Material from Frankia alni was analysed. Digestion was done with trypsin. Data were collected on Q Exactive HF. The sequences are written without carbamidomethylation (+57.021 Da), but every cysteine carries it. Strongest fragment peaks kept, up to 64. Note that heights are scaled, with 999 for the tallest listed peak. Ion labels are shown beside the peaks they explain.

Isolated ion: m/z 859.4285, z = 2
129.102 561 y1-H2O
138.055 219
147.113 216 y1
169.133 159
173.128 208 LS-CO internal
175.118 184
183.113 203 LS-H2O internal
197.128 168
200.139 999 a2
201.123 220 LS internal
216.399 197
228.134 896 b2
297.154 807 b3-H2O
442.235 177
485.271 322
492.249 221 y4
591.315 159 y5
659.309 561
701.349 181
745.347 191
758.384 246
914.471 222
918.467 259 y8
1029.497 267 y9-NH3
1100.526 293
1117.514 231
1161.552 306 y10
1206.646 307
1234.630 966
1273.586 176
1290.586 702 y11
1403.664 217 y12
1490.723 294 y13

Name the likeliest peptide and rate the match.
NLSIEDQAQQVDMVK
Est. probability: 99%
Other possibilities: none